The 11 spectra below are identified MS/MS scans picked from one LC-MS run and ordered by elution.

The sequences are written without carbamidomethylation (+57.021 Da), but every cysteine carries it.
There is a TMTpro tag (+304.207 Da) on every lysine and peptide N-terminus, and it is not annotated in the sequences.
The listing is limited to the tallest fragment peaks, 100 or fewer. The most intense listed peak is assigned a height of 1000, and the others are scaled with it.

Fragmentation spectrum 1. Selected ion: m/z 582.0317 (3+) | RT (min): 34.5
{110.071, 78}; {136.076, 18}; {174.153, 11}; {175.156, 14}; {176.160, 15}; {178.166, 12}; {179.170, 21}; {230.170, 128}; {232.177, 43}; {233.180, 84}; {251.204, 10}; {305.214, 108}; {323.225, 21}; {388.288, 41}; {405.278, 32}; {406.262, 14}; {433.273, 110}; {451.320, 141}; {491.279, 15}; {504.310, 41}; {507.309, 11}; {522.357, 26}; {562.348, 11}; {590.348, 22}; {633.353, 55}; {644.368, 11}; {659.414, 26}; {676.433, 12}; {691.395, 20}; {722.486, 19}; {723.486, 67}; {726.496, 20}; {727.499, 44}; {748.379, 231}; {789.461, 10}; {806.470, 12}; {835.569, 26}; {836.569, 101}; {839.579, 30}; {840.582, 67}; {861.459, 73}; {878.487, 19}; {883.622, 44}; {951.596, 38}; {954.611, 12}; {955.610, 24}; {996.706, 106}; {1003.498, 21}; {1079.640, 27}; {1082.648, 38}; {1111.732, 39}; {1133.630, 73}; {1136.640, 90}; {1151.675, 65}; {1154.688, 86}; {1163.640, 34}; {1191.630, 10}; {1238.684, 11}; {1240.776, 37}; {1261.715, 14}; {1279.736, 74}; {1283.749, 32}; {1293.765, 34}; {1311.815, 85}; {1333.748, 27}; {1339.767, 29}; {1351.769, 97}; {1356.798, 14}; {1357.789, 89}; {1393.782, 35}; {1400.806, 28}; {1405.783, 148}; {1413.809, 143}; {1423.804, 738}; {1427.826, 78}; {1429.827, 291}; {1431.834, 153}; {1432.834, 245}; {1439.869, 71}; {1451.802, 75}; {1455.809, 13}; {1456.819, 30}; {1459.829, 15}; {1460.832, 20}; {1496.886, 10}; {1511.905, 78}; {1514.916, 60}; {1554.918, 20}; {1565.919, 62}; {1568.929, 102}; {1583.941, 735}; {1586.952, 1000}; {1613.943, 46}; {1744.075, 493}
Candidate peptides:
1) QAEDIKK (confidence 0.90)
Modifications: only the fixed ones; Share of listed intensity explained: 21%
Ion assignments: whole tag 305.21, a1 405.28, b1 433.27, y1 451.32, b2 504.31, b3 633.35, b4 748.38, b5 861.46, y2 883.62, y3 996.71, y4 1111.73, y5 1240.78, b6 1293.77, y6 1311.82, precursor 1744.08

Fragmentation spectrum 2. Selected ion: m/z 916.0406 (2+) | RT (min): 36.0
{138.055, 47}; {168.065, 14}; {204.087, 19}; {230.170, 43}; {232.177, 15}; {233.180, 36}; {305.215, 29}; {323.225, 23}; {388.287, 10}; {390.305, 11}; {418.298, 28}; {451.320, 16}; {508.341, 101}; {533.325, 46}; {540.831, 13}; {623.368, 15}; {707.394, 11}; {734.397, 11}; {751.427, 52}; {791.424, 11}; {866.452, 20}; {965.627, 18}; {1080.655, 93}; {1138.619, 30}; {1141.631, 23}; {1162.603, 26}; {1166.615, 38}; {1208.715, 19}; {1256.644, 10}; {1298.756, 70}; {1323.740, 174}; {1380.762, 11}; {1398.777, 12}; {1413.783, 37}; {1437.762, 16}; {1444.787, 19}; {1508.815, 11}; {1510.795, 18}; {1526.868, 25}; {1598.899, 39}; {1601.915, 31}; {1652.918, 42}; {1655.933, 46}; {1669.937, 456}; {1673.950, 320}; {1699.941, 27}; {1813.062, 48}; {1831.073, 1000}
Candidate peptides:
1) IDKDQDGK (confidence 0.99)
Modifications: only the fixed ones; Share of listed intensity explained: 55%
Ion assignments: whole tag 305.22, a1 390.31, b1 418.30, y1 451.32, y2 508.34, b2 533.33, b4^2+ 540.83, y3 623.37, y7^2+ 707.39, y4-NH3 734.40, y4 751.43, internal DKDQ 791.42, y5 866.45, b3 965.63, b4 1080.66, b5 1208.72, y6 1298.76, b6 1323.74, b7 1380.76, y7 1413.78, precursor 1831.07

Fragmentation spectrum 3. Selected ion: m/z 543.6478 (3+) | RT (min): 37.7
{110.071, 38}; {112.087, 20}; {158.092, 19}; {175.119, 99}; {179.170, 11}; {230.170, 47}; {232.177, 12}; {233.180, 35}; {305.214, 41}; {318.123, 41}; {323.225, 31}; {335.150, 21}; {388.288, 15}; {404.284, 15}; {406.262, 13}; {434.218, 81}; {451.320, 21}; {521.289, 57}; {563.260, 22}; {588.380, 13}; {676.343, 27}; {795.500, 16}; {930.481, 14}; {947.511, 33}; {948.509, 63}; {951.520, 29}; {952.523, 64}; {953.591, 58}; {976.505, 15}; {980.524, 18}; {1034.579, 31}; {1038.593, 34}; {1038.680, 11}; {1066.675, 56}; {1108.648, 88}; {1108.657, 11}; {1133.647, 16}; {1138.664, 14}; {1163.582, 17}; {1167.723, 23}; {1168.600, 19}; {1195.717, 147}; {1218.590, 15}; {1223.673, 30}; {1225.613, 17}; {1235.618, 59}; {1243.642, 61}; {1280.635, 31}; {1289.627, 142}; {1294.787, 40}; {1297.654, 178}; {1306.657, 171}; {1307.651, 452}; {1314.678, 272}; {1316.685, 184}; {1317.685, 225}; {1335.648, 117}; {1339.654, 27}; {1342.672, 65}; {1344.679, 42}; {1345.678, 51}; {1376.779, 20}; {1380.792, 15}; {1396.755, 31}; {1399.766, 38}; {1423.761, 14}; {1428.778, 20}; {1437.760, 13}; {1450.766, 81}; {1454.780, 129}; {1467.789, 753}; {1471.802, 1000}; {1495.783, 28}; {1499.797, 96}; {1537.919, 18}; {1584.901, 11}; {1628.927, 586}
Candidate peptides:
1) TDKLEVCR (confidence 0.90)
Modifications: only the fixed ones; Share of listed intensity explained: 23%
Ion assignments: immonium R-NH3 112.09, y1-NH3 158.09, y1 175.12, whole tag 305.21, y2-NH3 318.12, y2 335.15, b1 406.26, y3 434.22, b2 521.29, y4 563.26, y5 676.34, b3 953.59, a4 1038.68, b4 1066.68, y6 1108.65, a5 1167.72, b5 1195.72, y7 1223.67, b6 1294.79, precursor 1628.93

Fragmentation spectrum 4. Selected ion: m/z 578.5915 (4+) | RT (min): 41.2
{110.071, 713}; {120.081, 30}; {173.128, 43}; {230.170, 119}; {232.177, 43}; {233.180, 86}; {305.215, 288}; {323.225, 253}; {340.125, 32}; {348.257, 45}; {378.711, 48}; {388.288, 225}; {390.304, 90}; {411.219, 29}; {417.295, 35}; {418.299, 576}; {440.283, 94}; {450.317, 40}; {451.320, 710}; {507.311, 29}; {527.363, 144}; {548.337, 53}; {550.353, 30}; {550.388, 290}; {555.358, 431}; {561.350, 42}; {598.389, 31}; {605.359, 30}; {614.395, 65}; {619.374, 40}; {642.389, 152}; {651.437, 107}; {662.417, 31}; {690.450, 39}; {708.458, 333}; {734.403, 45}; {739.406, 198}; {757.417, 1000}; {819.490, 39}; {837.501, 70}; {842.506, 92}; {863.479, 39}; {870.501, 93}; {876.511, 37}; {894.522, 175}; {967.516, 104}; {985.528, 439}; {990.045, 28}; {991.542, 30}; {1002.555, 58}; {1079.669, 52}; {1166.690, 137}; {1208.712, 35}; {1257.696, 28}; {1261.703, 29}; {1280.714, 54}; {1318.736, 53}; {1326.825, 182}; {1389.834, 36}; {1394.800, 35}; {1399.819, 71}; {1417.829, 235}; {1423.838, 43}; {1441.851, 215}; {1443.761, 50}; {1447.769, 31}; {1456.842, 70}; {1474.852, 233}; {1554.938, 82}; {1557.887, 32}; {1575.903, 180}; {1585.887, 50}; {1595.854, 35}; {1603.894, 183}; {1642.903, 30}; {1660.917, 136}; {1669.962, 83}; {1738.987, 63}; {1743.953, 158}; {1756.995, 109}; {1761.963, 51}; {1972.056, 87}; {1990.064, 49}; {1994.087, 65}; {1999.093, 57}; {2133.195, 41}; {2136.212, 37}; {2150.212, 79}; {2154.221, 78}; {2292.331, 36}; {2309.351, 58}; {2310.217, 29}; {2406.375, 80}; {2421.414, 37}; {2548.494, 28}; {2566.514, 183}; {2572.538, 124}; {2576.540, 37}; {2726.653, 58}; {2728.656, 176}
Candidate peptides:
1) LHSDLDKGEGTVK (confidence 0.99)
Modifications: only the fixed ones; Share of listed intensity explained: 72%
Ion assignments: immonium H 110.07, whole tag 305.22, internal HSD 340.13, a1 390.30, b1 418.30, y1 451.32, a2 527.36, internal DK 548.34, y2 550.39, b2 555.36, internal DKG 605.36, a3 614.40, internal KGE 619.37, b3 642.39, y3 651.44, y4-H2O 690.45, y4 708.46, internal DKGE 734.40, b4-H2O 739.41, b4 757.42, y5-H2O 819.49, y5 837.50, a5 842.51, b5 870.50, y6-H2O 876.51, y6 894.52, b6-H2O 967.52, b6 985.53, y7 1326.83, a7 1389.83, b7-H2O 1399.82, b7 1417.83, y8-H2O 1423.84, y8 1441.85, b8-H2O 1456.84, b8 1474.85, y9 1554.94, a9 1575.90, b9-H2O 1585.89, b9 1603.89, b10-H2O 1642.90, b10 1660.92, y10 1669.96, y11-H2O 1738.99, b11-H2O 1743.95, y11 1757.00, b11 1761.96

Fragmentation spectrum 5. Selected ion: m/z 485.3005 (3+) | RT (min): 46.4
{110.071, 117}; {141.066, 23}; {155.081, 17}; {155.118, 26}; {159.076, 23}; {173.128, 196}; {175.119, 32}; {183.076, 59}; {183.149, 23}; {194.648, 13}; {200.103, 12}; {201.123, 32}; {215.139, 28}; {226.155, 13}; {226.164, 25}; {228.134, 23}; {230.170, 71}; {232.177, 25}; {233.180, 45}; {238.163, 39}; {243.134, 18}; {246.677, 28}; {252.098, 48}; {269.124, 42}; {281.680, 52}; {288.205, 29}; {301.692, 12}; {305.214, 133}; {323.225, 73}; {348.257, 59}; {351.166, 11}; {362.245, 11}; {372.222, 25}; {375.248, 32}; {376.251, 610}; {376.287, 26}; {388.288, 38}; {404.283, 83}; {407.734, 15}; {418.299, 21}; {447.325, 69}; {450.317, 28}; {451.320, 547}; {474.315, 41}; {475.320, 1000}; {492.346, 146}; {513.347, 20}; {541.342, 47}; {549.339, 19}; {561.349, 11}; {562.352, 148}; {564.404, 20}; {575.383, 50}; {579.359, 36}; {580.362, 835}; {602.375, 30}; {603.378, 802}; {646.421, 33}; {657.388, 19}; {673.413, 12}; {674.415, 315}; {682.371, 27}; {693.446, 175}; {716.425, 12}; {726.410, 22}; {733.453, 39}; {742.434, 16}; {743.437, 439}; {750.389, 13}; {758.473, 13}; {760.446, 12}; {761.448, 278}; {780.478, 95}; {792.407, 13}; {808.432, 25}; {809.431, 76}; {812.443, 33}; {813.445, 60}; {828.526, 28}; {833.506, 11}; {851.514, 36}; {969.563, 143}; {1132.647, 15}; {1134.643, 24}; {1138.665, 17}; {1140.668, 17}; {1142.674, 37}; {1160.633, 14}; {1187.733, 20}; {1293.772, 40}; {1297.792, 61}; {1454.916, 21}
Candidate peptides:
1) AVQASIEK (confidence 0.99)
Modifications: only the fixed ones; Share of listed intensity explained: 74%
Ion assignments: internal AS-H2O 141.07, internal AS 159.08, internal SI-CO 173.13, internal QA 200.10, internal SI 201.12, internal IE-CO 215.14, y1^2+ 226.16, internal VQ 228.13, internal IE 243.13, y2-H2O^2+ 281.68, whole tag 305.21, a1 348.26, b1 376.25, a2 447.33, y1 451.32, b2 475.32, y2-H2O 562.35, a3 575.38, y2 580.36, b3 603.38, a4 646.42, b4-NH3 657.39, b4 674.42, y3 693.45, a5 733.45, b5-H2O 743.44, b5 761.45, y4 780.48, y5-H2O 833.51, y5 851.51

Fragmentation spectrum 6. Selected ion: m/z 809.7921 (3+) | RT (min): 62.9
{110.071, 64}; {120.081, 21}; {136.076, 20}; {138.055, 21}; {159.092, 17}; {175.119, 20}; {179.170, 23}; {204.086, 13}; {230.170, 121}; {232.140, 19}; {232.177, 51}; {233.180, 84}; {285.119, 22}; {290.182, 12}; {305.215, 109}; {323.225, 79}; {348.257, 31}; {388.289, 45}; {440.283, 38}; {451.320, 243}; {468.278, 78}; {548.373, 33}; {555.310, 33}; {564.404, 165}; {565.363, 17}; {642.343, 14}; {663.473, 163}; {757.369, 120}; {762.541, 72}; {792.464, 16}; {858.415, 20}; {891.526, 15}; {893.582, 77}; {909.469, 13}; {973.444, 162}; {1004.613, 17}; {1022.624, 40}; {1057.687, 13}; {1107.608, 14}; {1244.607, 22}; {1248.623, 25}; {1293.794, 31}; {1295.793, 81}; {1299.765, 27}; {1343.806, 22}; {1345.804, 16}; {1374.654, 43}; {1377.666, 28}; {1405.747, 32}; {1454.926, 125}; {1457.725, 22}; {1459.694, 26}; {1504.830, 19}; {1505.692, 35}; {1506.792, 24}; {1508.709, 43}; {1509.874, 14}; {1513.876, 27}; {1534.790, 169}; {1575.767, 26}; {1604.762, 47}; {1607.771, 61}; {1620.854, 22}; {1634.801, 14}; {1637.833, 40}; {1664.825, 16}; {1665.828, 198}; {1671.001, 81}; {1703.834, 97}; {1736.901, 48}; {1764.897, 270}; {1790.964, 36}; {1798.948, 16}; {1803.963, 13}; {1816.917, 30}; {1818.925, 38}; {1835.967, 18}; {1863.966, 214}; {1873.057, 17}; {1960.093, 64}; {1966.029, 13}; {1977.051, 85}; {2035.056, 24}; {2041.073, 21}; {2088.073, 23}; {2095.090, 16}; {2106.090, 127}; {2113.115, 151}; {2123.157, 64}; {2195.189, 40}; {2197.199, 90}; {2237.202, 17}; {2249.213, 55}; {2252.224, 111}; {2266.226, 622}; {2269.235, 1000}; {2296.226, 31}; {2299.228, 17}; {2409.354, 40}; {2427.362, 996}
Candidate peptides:
1) YSSDTDKEMVVLK (confidence 0.99)
Modifications: only the fixed ones; Share of listed intensity explained: 48%
Ion assignments: immonium Y 136.08, whole tag 305.22, a1 440.28, y1 451.32, b1 468.28, b2 555.31, y2 564.40, b3 642.34, y3 663.47, b4 757.37, y4 762.54, internal KEMV 792.46, b5 858.42, y5 893.58, b6 973.44, y6-H2O 1004.61, y6 1022.62, b7 1405.75, y7 1454.93, a8 1506.79, b8 1534.79, a9 1637.83, b9 1665.83, y9 1671.00, a10 1736.90, b10 1764.90, a11 1835.97, b11 1863.97, y11 1873.06, y12 1960.09, b12 1977.05, precursor 2427.36

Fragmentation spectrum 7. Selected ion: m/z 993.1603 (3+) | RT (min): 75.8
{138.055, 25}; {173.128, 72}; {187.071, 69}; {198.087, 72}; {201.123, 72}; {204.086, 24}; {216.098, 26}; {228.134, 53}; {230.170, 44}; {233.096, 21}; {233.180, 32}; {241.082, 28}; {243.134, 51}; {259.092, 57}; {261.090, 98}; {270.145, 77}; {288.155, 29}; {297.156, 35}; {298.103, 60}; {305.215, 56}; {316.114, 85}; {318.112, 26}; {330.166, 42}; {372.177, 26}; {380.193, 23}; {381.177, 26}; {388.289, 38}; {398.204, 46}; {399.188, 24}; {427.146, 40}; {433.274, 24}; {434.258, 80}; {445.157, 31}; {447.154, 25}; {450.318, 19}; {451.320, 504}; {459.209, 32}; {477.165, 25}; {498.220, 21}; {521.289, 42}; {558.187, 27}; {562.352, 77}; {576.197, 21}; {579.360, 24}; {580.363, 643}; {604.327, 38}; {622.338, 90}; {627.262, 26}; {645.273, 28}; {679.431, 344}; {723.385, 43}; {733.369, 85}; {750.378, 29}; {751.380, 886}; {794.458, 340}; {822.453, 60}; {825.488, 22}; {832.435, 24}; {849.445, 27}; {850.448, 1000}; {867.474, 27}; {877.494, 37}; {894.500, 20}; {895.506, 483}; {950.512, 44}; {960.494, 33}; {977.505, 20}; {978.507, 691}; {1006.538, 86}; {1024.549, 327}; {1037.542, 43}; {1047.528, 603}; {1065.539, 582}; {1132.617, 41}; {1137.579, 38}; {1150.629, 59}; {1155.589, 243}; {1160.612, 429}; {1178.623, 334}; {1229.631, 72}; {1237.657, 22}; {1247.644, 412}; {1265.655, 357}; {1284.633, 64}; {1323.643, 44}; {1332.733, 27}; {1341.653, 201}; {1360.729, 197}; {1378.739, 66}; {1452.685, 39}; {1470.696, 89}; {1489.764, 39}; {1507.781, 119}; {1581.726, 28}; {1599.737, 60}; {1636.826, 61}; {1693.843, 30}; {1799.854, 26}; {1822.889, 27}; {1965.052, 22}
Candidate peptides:
1) ESTEVQSLSLEEGEMETDVEK (confidence 0.99)
Modifications: only the fixed ones; Share of listed intensity explained: 93%
Ion assignments: internal SL-CO 173.13, internal EG 187.07, internal QS-H2O 198.09, internal SL 201.12, internal QS 216.10, internal VQ 228.13, internal EM-CO 233.10, internal EE-H2O 241.08, internal LE 243.13, internal EE 259.09, internal EM 261.09, internal SLS-H2O 270.15, internal SLS 288.16, internal EEG-H2O 298.10, whole tag 305.22, internal EEG 316.11, internal GEM 318.11, internal TEV 330.17, internal LEE 372.18, b1 434.26, internal EEGE 445.16, internal EGEM 447.15, y1 451.32, internal SLEE 459.21, internal METD 477.17, b2 521.29, y2-H2O 562.35, y2 580.36, b3-H2O 604.33, b3 622.34, y3 679.43, a4 723.39, b4-H2O 733.37, b4 751.38, y4 794.46, a5 822.45, b5-H2O 832.44, b5 850.45, y5-H2O 877.49, y5 895.51, a6 950.51, b6-H2O 960.49, b6 978.51, y6-H2O 1006.54, y6 1024.55, a7 1037.54, b7-H2O 1047.53, b7 1065.54, y7-H2O 1137.58, a8 1150.63, y7 1155.59, b8-H2O 1160.61, b8 1178.62, a9 1237.66, b9-H2O 1247.64, b9 1265.66, y8 1284.63, y9-H2O 1323.64, y9 1341.65, b10-H2O 1360.73, b10 1378.74, y10-H2O 1452.69, y10 1470.70, b11-H2O 1489.76, b11 1507.78, y11-H2O 1581.73, y11 1599.74, b12 1636.83, b13 1693.84, y13 1799.85, b14 1822.89

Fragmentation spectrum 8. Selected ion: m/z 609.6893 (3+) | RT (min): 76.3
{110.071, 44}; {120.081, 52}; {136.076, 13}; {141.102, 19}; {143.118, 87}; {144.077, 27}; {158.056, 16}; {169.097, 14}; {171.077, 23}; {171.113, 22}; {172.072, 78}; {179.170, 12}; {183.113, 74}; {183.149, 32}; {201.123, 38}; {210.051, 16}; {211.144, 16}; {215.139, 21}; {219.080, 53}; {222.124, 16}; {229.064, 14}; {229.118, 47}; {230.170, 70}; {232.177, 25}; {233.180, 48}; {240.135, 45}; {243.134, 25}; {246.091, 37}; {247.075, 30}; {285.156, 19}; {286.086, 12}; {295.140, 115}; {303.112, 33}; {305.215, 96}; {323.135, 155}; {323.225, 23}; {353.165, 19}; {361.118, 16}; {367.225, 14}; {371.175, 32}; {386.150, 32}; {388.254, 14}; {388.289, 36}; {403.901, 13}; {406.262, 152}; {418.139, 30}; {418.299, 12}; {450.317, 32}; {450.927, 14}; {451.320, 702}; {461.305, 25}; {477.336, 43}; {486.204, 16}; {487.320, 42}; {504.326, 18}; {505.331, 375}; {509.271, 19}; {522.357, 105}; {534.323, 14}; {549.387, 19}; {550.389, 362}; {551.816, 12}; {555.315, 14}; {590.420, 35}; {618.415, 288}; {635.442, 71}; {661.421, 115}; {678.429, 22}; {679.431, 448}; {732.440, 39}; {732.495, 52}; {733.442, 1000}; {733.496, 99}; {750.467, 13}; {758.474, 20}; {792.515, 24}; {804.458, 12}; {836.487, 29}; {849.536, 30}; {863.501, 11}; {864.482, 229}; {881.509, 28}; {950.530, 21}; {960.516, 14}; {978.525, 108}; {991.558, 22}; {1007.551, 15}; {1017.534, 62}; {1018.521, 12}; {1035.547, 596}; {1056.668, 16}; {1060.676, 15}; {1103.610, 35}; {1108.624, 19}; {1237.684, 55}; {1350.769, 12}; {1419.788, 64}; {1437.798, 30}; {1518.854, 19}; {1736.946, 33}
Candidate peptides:
1) TVIDMNGIEVK (confidence 0.99)
Modifications: only the fixed ones; Share of listed intensity explained: 73%
Ion assignments: internal GI-CO 143.12, internal NG-CO 144.08, internal GI 171.11, internal NG 172.07, internal ID-CO 201.12, internal IE-CO 215.14, internal DM-CO 219.08, internal ID 229.12, internal IE 243.13, internal MN 246.09, internal DM 247.08, internal NGI 285.16, internal MNG 303.11, whole tag 305.22, internal DMN 361.12, b1 406.26, internal DMNG 418.14, y1 451.32, a2 477.34, b2-H2O 487.32, b2 505.33, y2 550.39, a3 590.42, b3 618.42, y3-H2O 661.42, y3 679.43, b4 733.44, y4 792.52, a5 836.49, y5 849.54, b5 864.48, a6 950.53, b6-H2O 960.52, b6 978.53, a7 1007.55, b7-H2O 1017.53, b7-NH3 1018.52, b7 1035.55

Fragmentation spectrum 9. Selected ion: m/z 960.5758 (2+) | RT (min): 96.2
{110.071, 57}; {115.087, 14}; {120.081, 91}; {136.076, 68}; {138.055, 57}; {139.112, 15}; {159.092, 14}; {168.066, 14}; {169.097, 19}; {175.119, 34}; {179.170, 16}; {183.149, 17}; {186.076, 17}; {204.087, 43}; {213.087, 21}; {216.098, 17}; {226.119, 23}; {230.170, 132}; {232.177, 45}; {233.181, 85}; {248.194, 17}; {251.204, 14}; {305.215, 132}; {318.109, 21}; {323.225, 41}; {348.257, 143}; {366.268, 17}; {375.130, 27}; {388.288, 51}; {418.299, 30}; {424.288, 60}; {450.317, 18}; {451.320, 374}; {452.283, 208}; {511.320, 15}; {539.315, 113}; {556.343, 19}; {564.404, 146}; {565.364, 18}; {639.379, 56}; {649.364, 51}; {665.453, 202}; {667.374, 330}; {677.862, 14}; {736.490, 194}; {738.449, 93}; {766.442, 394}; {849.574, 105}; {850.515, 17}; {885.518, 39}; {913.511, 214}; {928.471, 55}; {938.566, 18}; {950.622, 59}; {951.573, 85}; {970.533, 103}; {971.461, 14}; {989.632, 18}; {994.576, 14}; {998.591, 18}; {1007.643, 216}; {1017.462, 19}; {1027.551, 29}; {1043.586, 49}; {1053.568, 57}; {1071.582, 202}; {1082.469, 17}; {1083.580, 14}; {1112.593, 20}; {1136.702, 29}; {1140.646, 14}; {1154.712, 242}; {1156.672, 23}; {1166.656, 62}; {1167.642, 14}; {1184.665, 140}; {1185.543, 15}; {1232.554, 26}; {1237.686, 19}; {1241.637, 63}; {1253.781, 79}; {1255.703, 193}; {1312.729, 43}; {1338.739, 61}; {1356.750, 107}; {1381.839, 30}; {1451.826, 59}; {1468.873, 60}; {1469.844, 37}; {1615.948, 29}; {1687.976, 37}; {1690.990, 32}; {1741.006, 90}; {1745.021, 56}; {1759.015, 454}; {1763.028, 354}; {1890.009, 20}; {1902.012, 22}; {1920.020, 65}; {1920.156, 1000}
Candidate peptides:
1) FSQVFGTLATLK (confidence 0.99)
Modifications: only the fixed ones; Share of listed intensity explained: 68%
Ion assignments: immonium F 120.08, internal SQ 216.10, whole tag 305.22, a1 424.29, y1 451.32, b1 452.28, a2 511.32, b2 539.32, y2 564.40, a3 639.38, b3-H2O 649.36, y3 665.45, b3 667.37, y4 736.49, a4 738.45, b4 766.44, y5 849.57, a5 885.52, b5 913.51, y6 950.62, precursor-H2O^2+ 951.57, b6 970.53, y7-H2O 989.63, y7 1007.64, a7 1043.59, b7-H2O 1053.57, b7 1071.58, y8-H2O 1136.70, y8 1154.71, a8 1156.67, b8-H2O 1166.66, b8-NH3 1167.64, b8 1184.67, b9-H2O 1237.69, y9 1253.78, b9 1255.70, b10-H2O 1338.74, b10 1356.75, y10 1381.84, b11-H2O 1451.83, y11 1468.87, b11 1469.84, precursor 1920.16

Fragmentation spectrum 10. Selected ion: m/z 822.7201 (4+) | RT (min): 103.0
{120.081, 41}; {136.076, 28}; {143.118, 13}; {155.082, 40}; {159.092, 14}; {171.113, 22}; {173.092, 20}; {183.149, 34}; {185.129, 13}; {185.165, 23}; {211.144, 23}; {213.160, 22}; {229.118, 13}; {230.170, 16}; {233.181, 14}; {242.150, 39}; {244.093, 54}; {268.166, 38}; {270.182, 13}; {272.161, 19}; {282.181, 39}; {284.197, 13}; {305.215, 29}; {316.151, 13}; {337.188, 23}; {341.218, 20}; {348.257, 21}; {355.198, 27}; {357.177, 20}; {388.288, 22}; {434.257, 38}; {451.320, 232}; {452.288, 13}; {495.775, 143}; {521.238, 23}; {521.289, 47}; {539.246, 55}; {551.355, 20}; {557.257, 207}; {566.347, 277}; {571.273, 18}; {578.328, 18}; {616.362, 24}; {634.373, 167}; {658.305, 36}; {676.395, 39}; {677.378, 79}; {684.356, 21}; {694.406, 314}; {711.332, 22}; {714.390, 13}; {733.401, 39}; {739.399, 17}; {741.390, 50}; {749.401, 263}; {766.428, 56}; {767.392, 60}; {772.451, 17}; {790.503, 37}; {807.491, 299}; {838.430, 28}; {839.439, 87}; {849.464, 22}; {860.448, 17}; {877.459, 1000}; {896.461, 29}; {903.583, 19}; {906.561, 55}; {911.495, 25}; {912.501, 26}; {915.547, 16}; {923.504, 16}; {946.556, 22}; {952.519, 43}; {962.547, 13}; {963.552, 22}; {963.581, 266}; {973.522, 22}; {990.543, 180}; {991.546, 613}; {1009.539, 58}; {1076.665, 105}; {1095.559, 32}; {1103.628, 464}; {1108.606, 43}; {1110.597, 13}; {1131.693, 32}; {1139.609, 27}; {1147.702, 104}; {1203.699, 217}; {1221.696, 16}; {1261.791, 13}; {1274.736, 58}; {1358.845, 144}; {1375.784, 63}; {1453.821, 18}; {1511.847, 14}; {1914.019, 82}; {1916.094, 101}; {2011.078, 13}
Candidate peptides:
1) ESLDQIIVATPGLSSDPIALGVLQDK (confidence 0.99)
Modifications: only the fixed ones; Share of listed intensity explained: 66%
Ion assignments: internal VA-CO 143.12, internal PG 155.08, internal VA 171.11, internal AT 173.09, internal PI-CO 183.15, internal IA 185.13, internal IV-CO 185.17, internal PI 211.14, internal IV 213.16, internal LD 229.12, internal QI 242.15, internal DQ 244.09, internal PGL 268.17, internal LGV 270.18, internal VAT 272.16, internal PIA 282.18, internal IVA 284.20, whole tag 305.22, internal SLD 316.15, internal VLQ 341.22, internal PGLS 355.20, internal LDQ 357.18, b1 434.26, y1 451.32, internal PIALG 452.29, b2 521.29, internal PIALGV 551.36, internal PGLSSD 557.26, y2 566.35, b3-H2O 616.36, b3 634.37, y3-H2O 676.40, y3-NH3 677.38, y3 694.41, b4 749.40, y4 807.49, a5 849.46, b5 877.46, y5 906.56, y6-NH3 946.56, a6 962.55, y6 963.58, b6-NH3 973.52, b6 990.54, y7 1076.67, b7 1103.63, y8 1147.70, y24-NH3^2+ 1375.78, b11-H2O 1453.82, b16-NH3 1914.02

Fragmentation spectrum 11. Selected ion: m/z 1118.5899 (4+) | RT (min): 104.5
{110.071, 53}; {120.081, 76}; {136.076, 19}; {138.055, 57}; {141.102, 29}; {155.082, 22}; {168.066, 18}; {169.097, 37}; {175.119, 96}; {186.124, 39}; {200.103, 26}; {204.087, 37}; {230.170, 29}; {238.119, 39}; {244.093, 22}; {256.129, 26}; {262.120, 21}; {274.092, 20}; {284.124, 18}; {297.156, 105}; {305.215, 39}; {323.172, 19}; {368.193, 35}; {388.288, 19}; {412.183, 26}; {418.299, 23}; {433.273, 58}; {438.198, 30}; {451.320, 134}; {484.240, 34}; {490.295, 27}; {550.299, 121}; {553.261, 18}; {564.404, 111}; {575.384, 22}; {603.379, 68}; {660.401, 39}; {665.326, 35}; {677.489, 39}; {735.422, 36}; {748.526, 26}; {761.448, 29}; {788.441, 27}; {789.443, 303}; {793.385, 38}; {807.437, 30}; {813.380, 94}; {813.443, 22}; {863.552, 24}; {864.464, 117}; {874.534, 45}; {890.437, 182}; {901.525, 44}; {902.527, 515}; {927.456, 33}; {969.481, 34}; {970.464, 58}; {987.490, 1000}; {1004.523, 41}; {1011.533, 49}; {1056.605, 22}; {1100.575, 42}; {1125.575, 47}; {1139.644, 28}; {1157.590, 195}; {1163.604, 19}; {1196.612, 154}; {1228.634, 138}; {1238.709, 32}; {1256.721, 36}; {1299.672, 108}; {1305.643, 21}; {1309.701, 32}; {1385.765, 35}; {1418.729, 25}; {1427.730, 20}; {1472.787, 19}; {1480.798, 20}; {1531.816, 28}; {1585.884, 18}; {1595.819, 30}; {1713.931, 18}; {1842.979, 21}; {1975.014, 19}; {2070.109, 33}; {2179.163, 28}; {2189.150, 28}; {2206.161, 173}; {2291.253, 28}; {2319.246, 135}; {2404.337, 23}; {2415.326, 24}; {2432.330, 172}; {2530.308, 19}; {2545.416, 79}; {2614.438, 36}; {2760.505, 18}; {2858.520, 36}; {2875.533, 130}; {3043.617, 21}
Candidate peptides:
1) QGLGELPGTVESLQEQVHLLLSQDPAQAAGLPPQDFLDR (confidence 0.99)
Modifications: only the fixed ones; Share of listed intensity explained: 64%
Ion assignments: immonium H 110.07, immonium F 120.08, internal PA-CO 141.10, internal PG 155.08, internal PA 169.10, y1 175.12, internal AQ 200.10, internal PGT-H2O 238.12, internal QD 244.09, internal PGT 256.13, internal DPA 284.12, internal PAQ 297.16, whole tag 305.22, internal PPQ 323.17, internal PAQA 368.19, internal QDPA 412.18, b1 433.27, internal PPQD 438.20, internal PGTVE 484.24, b2 490.30, y4 550.30, a3 575.38, b3 603.38, b4 660.40, y5 665.33, a5 761.45, b5 789.44, y6 793.39, a6 874.53, y7 890.44, b6 902.53, y8-H2O 969.48, y8-NH3 970.46, y8 987.49, b8 1056.61, y9 1100.58, b9-H2O 1139.64, y10 1157.59, y11 1228.63, b10-H2O 1238.71, b10 1256.72, y12 1299.67, b11 1385.77, y13 1427.73, b12 1472.79, b13 1585.88, y15 1595.82, b14 1713.93, b15 1842.98, b17 2070.11, b18-H2O 2189.15, b20-H2O 2415.33, b24-H2O 2858.52

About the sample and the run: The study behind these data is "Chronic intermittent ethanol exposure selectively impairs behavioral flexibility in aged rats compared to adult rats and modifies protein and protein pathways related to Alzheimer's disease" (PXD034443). The sample analysed here came from Rattus norvegicus. Young adult (8 weeks) and aged (70 weeks) rats received ethanol or water by gavage every other day ten times, then were tested for spatial memory and behavioral flexibility. Hippocampal proteomes and phosphoproteomes were compared between ethanol- and water-treated rats within each age group using TMTpro multiplexing, with one plex per age group fractionated into many runs. Experimental condition: material: hippocampus; time: aged (70 weeks old at start); tmt mix: ethanol gavage and water gavage rats; fraction: 4. Proteins were proteolysed with trypsin. Mass spectrometer used: Q Exactive HF.